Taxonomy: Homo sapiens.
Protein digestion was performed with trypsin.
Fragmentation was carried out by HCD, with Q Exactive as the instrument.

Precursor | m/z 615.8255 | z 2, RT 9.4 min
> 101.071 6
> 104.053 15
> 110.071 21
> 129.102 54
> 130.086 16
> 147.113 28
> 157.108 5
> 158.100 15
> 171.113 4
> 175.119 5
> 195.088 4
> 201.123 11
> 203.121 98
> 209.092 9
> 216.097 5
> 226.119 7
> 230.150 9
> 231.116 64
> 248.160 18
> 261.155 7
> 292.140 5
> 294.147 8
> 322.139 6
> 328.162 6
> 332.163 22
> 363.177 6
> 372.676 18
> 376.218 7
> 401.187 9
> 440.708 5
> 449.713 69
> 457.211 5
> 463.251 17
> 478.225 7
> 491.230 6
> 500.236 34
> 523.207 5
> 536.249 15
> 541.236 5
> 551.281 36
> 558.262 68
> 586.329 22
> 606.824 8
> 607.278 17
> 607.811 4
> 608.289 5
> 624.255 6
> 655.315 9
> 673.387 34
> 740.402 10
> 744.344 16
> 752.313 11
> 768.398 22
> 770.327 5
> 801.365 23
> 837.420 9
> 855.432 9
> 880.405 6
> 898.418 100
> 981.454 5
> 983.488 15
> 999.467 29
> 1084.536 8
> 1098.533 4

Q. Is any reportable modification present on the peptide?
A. No, nothing to report.

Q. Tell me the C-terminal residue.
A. Lysine, i.e. K.

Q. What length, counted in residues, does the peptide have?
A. Residue count: 11.

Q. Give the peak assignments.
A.
immonium Q: 101.07
y1-18: 129.10
y1-17: 130.09
y1: 147.11
y2-18: 230.15
y2: 248.16
b6^2: 328.16
y3: 376.22
y4: 463.25
b5-17: 541.24
b5: 558.26
p-18^2: 606.82
b6: 655.32
y6: 673.39
a7: 740.40
b7: 768.40
b8-18: 837.42
b8: 855.43
b9: 983.49
b10: 1084.54

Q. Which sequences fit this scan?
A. RQGTDPISQTK
Confidence: 99%

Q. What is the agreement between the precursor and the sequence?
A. Calculation gives m/z 615.8255, hence an error of 0.0 ppm.

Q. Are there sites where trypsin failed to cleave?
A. Yes, 1: after R1.

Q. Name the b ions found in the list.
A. b5, b6, b7, b8, b9 and b10.

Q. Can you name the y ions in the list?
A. y1, y2, y3, y4 and y6.